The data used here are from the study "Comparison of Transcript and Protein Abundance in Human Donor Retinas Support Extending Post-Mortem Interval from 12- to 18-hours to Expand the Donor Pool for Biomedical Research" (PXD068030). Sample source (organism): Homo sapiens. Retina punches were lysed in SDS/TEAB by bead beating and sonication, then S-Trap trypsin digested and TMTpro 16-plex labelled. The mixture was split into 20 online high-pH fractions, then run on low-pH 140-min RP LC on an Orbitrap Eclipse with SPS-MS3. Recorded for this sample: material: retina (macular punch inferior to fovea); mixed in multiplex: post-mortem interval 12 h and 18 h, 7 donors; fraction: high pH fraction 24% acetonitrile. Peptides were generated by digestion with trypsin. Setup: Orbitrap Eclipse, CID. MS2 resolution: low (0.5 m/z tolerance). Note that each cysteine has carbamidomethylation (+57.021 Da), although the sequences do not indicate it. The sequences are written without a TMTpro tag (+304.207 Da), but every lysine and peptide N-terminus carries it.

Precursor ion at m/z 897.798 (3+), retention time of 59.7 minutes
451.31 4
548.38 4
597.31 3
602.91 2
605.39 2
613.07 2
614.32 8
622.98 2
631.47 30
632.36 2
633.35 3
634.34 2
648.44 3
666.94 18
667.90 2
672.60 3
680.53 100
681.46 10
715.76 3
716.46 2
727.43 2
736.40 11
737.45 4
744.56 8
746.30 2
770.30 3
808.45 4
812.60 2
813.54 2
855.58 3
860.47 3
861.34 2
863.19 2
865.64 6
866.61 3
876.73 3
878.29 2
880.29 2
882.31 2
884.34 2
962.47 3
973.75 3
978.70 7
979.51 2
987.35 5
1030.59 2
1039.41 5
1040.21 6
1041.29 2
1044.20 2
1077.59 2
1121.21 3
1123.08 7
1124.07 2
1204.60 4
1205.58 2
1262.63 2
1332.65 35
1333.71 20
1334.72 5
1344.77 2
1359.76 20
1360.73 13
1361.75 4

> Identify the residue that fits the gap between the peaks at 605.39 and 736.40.
The separation is 131.01, consistent with methionine (M) at residue mass 131.04.

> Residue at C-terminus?
Lysine, i.e. K.

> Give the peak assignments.
y8(2+) (680.53), b11 (1332.65), b10(2+) (631.47), y8 (1359.76), b11+i (1333.71), b11(2+) (666.94), y8+i (1360.73), b4 (736.40), y2 (614.32), y10(2+) (744.56), y15(2+) (978.70), y13(2+) (865.64), b4+i (737.45), y1 (451.31), y11(2+) (808.45), b9 (1204.60), b6 (962.47), b18(2+) (1121.21), y4 (855.58), y2-NH3 (597.31), b3 (605.39), y3 (727.43), b9+i (1205.58), y7 (1262.63), y16(2+) (1044.20)

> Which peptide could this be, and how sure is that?
ATQMPEGGQGAPPM(+15.99)YQLYK, very high